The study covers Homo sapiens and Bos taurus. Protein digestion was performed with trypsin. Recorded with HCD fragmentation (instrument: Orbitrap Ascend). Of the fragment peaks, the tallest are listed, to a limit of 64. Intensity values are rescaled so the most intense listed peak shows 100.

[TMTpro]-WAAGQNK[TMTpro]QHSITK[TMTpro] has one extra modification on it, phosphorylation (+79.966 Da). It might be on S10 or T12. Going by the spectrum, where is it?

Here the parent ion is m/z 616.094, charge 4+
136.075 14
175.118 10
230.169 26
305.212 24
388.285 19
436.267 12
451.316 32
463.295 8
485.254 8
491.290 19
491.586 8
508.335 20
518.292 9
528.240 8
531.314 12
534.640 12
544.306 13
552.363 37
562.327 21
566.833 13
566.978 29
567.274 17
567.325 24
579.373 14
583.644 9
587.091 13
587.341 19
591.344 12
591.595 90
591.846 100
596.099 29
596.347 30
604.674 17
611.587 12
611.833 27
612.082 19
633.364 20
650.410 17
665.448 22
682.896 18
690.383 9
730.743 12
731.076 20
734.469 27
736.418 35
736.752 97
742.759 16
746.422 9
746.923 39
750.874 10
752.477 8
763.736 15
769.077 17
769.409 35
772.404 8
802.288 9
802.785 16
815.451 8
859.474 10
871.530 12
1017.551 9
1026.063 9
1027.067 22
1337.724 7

Agreement with y2 at 552.363 and y3 at 665.448 is found for S10 but not for T12. The location is S10: [TMTpro]-WAAGQNK[TMTpro]QHS[Phospho]ITK[TMTpro].

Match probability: 99%
Fragment annotation: 305.212 (whole tag); 436.267 (y5-H3PO4++); 451.316 (y1); 463.295 (a1); 485.254 (y5++); 491.290 (b1); 552.363 (y2); 562.327 (b2); 591.595 (precursor-H3PO4++++); 591.846 (precursor-H3PO4++++ isotope); 611.587 (precursor-H2O++++); 611.833 (precursor-NH3++++); 612.082 (precursor-NH3++++ isotope); 633.364 (b3); 665.448 (y3); 682.896 (b7++); 690.383 (b4); 734.469 (y4-H3PO4); 746.923 (b8++); 815.451 (b9++); 871.530 (y5-H3PO4)